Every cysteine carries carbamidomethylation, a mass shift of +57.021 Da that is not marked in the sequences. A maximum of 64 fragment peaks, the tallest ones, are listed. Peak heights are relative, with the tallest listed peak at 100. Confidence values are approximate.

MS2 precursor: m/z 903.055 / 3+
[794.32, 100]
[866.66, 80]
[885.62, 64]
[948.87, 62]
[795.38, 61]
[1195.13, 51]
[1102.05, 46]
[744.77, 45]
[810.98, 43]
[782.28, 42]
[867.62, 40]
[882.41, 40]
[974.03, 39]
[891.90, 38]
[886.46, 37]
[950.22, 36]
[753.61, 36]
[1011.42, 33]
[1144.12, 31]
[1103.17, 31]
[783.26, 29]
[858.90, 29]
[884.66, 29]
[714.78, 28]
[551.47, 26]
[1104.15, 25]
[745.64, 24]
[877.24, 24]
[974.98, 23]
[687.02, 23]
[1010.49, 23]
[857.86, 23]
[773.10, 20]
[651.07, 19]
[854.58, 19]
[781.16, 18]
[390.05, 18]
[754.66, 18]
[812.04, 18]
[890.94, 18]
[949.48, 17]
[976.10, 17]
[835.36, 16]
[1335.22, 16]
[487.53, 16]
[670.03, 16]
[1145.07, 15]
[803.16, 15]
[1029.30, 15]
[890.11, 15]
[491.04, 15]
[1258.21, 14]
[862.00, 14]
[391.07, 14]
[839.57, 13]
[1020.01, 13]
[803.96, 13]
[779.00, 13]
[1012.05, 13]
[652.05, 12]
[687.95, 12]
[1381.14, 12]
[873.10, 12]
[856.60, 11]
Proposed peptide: ALGGCNNPCTVFNTVQYCCTSQR
Conf.: strong, 90%
Not ruled out: none
Mods: only the fixed ones | Chemical formula: C109H171N35O38S4 | Monoisotopic mass: 2706.1407 Da | Bonds covered: 10 of 22 | Order not shown by the fragments: A1-N7, P8-C9, T10-V11, F12-T14, S21-R23
Assigned peaks:
390.05 → y3
487.53 → y7^2
491.04 → y4
551.47 → y8^2
651.07 → y5
670.03 → b7-NH3
687.02 → b7
687.95 → b7+i
744.77 → b14-H2O^2
753.61 → b14^2
782.28 → y12^2
794.32 → b15-H2O^2
803.16 → b15^2
810.98 → y6
812.04 → y6+i
882.41 → y14^2
948.87 → b17^2
974.03 → y7
974.98 → y7+i
1102.05 → y8
1103.17 → y8+i
1144.12 → b11
1145.07 → b11+i

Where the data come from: Protease for the digest: trypsin. Tandem mass spectra were obtained by CID. Low-resolution MS/MS; allow 0.5 m/z on fragment masses.